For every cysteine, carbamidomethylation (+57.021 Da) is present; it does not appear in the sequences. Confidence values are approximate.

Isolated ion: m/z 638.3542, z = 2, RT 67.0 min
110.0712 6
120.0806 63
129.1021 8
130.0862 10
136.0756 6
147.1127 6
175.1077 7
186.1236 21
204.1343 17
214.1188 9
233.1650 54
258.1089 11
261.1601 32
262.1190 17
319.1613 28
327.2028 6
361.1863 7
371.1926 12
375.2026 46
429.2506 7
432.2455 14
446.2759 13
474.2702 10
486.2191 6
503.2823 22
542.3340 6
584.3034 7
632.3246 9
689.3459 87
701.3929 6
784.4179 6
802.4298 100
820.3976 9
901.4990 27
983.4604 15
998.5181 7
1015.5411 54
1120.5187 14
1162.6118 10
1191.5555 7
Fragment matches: 802.4298: y_8; 689.3459: y_7; 120.0806: immonium F; 233.1650: a_2; 1015.5411: y_10; 375.2026: b_3; 261.1601: b_2; 319.1613: y_3; 901.4990: y_9; 503.2823: y_5; 186.1236: y_2-H2O; 204.1343: y_2; 262.1190: internal-FN; 432.2455: y_4; 446.2759: a_4; 371.1926: internal-LGEA; 258.1089: internal-GEA; 474.2702: b_4; 1162.6118: y_11; 130.0862: y_1-NH3; 214.1188: internal-NV; 632.3246: y_6; 129.1021: y_1-H2O; 361.1863: internal-FNV; 998.5181: y_10-NH3; 327.2028: internal-NVL; 784.4179: y_8-H2O; 147.1127: y_1
Proposed sequence: LFNVLGEAIDGK
Assignment confidence: very likely
Mods: none
Calculated monoisotopic mass: 1274.6871 Da
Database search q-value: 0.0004
Neutral mass: 1274.694 Da
Probably co-isolated: TTFAANLAHYLSEQGMR, charge 3, m/z 637.31; its peaks: 820.3976: y_7; 983.4604: y_8; 1120.5187: y_9; 1191.5555: y_10

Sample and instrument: Digestion enzyme: trypsin. The peptides were measured on Orbitrap Exploris 480.